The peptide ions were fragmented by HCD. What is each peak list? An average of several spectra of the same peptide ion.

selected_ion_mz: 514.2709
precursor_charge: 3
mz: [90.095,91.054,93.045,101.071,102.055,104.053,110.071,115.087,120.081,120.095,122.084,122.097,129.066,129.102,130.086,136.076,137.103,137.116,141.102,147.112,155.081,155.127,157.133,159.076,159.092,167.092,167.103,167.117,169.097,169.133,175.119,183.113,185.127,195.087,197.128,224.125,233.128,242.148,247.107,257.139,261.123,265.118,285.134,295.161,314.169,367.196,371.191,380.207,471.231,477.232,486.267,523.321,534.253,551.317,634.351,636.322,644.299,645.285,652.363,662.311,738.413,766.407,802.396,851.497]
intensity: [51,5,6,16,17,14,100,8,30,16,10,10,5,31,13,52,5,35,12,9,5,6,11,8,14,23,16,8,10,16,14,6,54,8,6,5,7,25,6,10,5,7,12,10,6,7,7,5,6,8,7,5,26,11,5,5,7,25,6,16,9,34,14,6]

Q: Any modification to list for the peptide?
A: Yes, it has a heavy SILAC label on R3 and a heavy SILAC label on R13.

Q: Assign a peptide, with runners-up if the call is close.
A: ALR[Label:13C(6)15N(4)]AETNIQYEGR[Label:13C(6)15N(4)]
Confidence in the match: high, 99%
Lower-ranked matches: nothing close

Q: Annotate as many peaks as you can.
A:
101.071: Q immonium
102.055: E immonium
136.076: Y immonium
157.133: a2
167.117: b2-H2O
185.127: b2
242.148: y2
367.196: internal R[Label:13C(6)15N(4)]AE
371.191: y3
523.321: a5
534.253: y4
551.317: b5
634.351: b6-H2O
644.299: y5-H2O
645.285: y5-NH3
652.363: b6
662.311: y5
738.413: a7
766.407: b7

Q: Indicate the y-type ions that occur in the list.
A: y2, y3, y4 and y5.